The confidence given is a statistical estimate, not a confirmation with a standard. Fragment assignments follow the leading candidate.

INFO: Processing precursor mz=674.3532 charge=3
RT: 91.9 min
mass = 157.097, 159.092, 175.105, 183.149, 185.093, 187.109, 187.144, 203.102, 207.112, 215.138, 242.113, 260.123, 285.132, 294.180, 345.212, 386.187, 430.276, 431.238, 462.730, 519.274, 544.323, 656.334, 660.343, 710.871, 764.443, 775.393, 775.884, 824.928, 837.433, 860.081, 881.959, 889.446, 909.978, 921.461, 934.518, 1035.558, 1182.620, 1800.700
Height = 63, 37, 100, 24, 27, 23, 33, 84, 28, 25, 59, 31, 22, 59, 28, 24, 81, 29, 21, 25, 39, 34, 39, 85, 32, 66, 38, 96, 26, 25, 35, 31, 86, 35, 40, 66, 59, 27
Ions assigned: y2 +FK (294.180), y3 +H (431.238), y4 +L (544.323), y7 +FKD (934.518), y8 +T (1035.558), y9 +F (1182.620), y10^2 +H (660.343), y11^2 +T (710.871), y12^2 +E (775.393), y13^2 +V (824.928), y15^2 +GI (909.978), b2 +TT (203.102), b3 +G (260.123), b2-H2O (185.093), b3-H2O (242.113), a2 (175.105), HF internal (285.132)
Top candidate: TTGIVETHFTFKDLHFK (prob. 99%)
Mods: none
Calculated mass: 2020.0418 Da
Error: -2.0 ppm
Cleavages seen: 12 of 16
Residues whose order the peaks leave open: F11-D13, F16-K17

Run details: Species of origin: Mus musculus. Protease used: trypsin. For these measurements the instrument was Orbitrap Exploris 480 and fragmentation was done by HCD.